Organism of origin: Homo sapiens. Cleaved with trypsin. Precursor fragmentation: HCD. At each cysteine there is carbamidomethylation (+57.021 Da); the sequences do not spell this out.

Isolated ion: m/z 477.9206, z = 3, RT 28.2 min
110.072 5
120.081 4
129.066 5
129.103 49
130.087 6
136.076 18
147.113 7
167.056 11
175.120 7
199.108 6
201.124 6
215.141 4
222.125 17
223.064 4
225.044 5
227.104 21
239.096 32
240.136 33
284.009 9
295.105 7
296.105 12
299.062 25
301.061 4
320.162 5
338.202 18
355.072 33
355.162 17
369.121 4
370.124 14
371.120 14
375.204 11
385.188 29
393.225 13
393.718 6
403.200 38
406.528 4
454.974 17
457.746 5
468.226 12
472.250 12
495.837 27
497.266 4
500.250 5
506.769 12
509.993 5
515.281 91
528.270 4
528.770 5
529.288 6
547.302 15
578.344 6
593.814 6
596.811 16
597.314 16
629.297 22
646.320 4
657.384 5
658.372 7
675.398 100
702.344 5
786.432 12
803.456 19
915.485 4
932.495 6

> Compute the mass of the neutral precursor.
The m/z less the proton mass (1.00728), all multiplied by 3, is 1430.740 Da.

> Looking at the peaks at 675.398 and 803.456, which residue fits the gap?
A gap of 128.058 fits glutamine (Q), residue mass 128.059.

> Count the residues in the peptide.
12 amino acid residues.

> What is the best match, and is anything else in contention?
[Gln->pyro-Glu]-QKYPEQPGRFAK (99%)

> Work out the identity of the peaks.
imm F (120.081), y1-H2O (129.103), y1-NH3 (130.087), imm Y (136.076), y1 (147.113), int PE-CO (199.108), y2-NH3 (201.124), b2-H2O (222.125), int PE (227.104), b2 (240.136), y6^2 (338.202), int PEQ (355.162), a3 (375.204), b3-H2O (385.188), y7-NH3^2 (393.718), b3 (403.200), y8-H2O^2 (457.746), b4 (500.250), y9-NH3^2 (506.769), y9^2 (515.281), int PGRFA (529.288), y5 (578.344), y10^2 (596.811), y10^2 M+1 (597.314), b5 (629.297), y6-NH3 (658.372), y6 (675.398), y7-NH3 (786.432), y7 (803.456), y8 (932.495)

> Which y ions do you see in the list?
y1, y5, y6, y7, y8, y9 and y10.

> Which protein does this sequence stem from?
Retinoic acid receptor RXR-gamma (RXRG, P48443), residues 407 to 418.